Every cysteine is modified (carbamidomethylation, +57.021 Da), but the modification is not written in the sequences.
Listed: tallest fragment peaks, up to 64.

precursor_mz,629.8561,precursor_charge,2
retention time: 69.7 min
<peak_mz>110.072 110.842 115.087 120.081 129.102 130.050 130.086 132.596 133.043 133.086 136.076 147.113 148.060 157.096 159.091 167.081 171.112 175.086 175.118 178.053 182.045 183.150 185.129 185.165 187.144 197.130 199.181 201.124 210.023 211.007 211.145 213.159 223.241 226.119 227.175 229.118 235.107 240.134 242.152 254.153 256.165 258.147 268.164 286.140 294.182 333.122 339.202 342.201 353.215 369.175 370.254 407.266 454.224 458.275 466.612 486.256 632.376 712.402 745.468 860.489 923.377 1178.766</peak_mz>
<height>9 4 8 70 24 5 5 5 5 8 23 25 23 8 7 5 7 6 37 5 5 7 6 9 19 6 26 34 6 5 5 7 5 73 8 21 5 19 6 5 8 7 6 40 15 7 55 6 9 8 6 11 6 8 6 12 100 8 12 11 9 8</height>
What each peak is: imm(F) 120.081, y1-H2O 129.102, y1-NH3 130.086, y1 147.113, a3 258.147, b3 286.140, y2 294.182, int(IPQ) 339.202, int(DII) 342.201, y3 407.266, y5 632.376, y6 745.468, y7 860.489
Ranking:
* GDIIDIPQLFK - 0.99
Mods: none
Chemical formula: C59H95N13O17
Precursor error: +0.6 ppm
Bond coverage: 7 of 10
Neutral mass: 1257.698 Da
Cleavage: one end was not made by the enzyme
Residues whose order the peaks leave open: G1-I3, P7-Q8

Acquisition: Taxonomy: Mus musculus. Splenic dendritic cells (Flt3-L expanded) lysed; reduced (TCEP), alkylated (iodoacetamide), digested with Lys-C, trypsin and Glu-C; C18 desalted. Easy nLC 1000, 120 min gradient, Q Exactive HF positive DDA top15 HCD; technical duplicates. Proteins were cut into peptides with trypsin. Recorded on Q Exactive HF.